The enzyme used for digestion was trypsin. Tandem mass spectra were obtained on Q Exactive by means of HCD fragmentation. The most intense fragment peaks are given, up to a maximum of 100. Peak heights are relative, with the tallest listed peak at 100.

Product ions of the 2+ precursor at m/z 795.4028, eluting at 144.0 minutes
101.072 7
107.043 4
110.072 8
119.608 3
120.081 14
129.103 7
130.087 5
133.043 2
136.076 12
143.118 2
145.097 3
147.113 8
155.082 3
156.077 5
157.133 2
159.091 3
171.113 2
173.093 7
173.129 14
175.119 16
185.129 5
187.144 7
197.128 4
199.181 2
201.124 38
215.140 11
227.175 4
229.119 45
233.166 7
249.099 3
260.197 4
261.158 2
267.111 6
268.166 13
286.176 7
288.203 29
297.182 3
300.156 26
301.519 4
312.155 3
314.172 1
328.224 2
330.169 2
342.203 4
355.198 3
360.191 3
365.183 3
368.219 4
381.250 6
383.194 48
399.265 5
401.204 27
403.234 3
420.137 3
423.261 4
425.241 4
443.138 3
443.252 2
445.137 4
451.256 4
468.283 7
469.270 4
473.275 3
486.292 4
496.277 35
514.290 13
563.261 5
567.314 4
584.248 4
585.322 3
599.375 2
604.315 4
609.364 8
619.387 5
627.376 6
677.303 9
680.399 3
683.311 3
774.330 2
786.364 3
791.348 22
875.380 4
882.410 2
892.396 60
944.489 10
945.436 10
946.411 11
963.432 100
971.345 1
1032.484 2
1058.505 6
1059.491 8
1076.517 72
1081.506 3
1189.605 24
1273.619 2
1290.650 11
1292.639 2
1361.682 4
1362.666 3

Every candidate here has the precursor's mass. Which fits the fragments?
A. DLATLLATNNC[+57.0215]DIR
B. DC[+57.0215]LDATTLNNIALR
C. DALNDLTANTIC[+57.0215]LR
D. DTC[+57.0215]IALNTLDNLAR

Select A (DLATLLATNNC[+57.0215]DIR).

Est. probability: 99%
Fragment matches: y1 +R at 175.12 | y2 +I at 288.20 | y3 +D at 403.23 | y4 +C[+57.0215] at 563.26 | y5 +N at 677.30 | y6 +N at 791.35 | y7 +T at 892.40 | y8 +A at 963.43 | y9 +L at 1076.52 | y10 +L at 1189.61 | y11 +T at 1290.65 | y12 +A at 1361.68 | b2 +DL at 229.12 | b3 +A at 300.16 | b4 +T at 401.20 | b5 +L at 514.29 | b6 +L at 627.38 | y8-NH3 at 946.41 | y9-H2O at 1058.51 | y9-NH3 at 1059.49 | y11-NH3 at 1273.62 | b4-H2O at 383.19 | b5-H2O at 496.28 | b6-H2O at 609.36 | b7-H2O at 680.40 | a2 at 201.12 | a5 at 486.29 | a6 at 599.38 | int(AT-CO) at 145.10 | int(AT-H2O) at 155.08 | int(LA-CO) at 157.13 | int(AT) at 173.09 | int(LA) at 185.13 | int(TL-CO) at 187.14 | int(TL-H2O) at 197.13 | int(LL-CO) at 199.18 | int(TL) at 215.14 | int(LL) at 227.18 | int(LAT-H2O) at 268.17 | int(LAT) at 286.18 | int(TLL) at 328.22 | imm(C(cam)) at 133.04